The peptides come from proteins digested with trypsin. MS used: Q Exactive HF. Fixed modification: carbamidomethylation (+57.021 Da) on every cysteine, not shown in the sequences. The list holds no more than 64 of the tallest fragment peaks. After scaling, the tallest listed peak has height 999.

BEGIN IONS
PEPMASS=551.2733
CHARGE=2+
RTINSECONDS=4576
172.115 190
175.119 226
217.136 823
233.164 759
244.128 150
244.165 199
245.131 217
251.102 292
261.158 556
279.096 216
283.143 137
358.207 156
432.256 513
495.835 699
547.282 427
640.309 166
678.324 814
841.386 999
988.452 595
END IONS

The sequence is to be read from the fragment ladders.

The precursor appears at m/z 551.2733 with charge 2+; its neutral mass is 1100.532 Da.

y ions: C-terminus first, starting mass water plus a proton (19.018):
y1 175.119: +156.101 = R
y3 432.256: +257.137 = tentatively E + K, or R + T, order unknown
y4 547.282: +115.026 = D
y5 678.324: +131.042 = M
y6 841.386: +163.062 = Y
y7 988.452: +147.066 = F
Taking the last y ion from MH+ leaves 113.09 = L/I

So far the sequence reads LFYMD[257.137]R, with masses in place of the unread parts. L stands for leucine or isoleucine, which have the same mass.

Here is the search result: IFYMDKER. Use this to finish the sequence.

257.137: KE, 257.138 by calculation
Total: 1100.532 Da calculated, 1100.532 Da from the precursor.

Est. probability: 0.99
Fragment matches: 175.119 = y1 | 233.164 = a2 | 244.128 = int DK | 261.158 = b2 | 432.256 = y3 | 547.282 = y4 | 678.324 = y5 | 841.386 = y6 | 988.452 = y7